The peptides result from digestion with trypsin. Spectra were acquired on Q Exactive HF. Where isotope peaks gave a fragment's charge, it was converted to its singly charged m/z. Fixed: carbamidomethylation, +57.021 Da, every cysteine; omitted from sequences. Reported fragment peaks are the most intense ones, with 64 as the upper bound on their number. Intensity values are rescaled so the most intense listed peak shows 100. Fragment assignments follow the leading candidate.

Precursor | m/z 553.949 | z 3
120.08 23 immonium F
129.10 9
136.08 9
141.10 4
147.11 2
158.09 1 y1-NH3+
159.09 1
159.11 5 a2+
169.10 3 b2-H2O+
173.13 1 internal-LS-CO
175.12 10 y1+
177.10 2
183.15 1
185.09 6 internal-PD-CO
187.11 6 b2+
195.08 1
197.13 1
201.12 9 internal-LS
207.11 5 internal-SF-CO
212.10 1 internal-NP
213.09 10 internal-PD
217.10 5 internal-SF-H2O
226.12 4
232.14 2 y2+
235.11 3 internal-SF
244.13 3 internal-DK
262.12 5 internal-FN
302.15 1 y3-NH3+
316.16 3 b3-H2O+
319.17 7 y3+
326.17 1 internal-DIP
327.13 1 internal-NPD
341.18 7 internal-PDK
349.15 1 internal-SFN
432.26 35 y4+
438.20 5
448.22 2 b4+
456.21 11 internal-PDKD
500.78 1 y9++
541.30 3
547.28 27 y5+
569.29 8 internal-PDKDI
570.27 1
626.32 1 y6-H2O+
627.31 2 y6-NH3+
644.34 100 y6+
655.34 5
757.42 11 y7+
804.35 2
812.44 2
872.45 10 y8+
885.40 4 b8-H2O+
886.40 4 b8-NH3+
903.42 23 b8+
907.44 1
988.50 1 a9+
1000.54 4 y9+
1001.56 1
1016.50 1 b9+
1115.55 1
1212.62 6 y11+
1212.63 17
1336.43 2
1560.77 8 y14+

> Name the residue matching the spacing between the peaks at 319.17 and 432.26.
For a gap of 113.09, the match is leucine or isoleucine (L/I), with residue mass 113.08.

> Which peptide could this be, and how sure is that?
VSFNPDKDIPDLSGR
Chance of being right: 0.99

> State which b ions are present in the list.
b2, b4, b8 and b9.

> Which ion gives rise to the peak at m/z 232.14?
Ion: y2+. m/z: 232.14. Corresponds to the last 2 residues (GR), charge 1+.